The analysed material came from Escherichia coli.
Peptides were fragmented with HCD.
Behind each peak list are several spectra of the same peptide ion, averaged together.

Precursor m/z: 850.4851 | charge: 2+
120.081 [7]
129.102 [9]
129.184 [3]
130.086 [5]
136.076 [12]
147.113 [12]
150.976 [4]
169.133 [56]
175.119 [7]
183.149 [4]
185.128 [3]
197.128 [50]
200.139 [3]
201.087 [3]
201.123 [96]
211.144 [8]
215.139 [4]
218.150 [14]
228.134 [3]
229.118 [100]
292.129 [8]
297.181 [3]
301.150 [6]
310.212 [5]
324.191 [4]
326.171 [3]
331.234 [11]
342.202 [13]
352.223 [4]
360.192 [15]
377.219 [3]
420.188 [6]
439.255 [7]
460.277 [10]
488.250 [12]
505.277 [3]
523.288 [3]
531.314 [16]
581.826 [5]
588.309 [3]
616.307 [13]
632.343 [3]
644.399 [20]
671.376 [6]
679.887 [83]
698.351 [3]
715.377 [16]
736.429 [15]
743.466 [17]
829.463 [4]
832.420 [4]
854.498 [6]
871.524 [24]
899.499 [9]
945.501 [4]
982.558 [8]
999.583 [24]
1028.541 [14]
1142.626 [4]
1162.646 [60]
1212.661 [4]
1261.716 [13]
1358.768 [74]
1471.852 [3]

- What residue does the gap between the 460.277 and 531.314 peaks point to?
  The residue mass of alanine (A) is 71.037, which matches the gap of 71.037.

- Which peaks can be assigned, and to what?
  129.102 y1-H2O, 130.086 y1-NH3, 136.076 imm. Y, 147.113 y1, 169.133 int. PV-CO, 183.149 int. LP-CO, 185.128 int. LA, 197.128 int. PV, 200.139 y2-H2O, 201.087 int. AE, 201.123 a2, 211.144 int. LP, 218.150 y2, 228.134 int. QV, 229.118 b2, 292.129 int. YQ, 310.212 int. LPV, 324.191 b3-H2O, 331.234 y3, 342.202 b3, 360.192 int. PVY, 420.188 int. YQQ, 439.255 b4, 460.277 y4, 488.250 int. PVYQ, 531.314 y5, 581.826 y10 2+, 616.307 int. PVYQQ, 644.399 y6, 671.376 y12-NH3 2+, 679.887 y12 2+, 715.377 int. PVYQQV, 736.429 y13 2+, 743.466 y7, 854.498 y8-NH3, 871.524 y8, 982.558 y9-NH3, 999.583 y9, 1162.646 y10, 1261.716 y11, 1358.768 y12, 1471.852 y13

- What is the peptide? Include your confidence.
  DILPVYQQVLAELAK
Chance of being right: 0.99

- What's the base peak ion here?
  The peak at m/z 229.118 is assigned to b2, which represents the first 2 residues (DI), charge 1+.

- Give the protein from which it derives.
  5-methyltetrahydropteroyltriglutamate--homocysteine methyltransferase (metE, P25665), residues 186 to 200.

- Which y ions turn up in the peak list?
  y1, y2, y3, y4, y5, y6, y7, y8, y9, y10, y11, y12 and y13.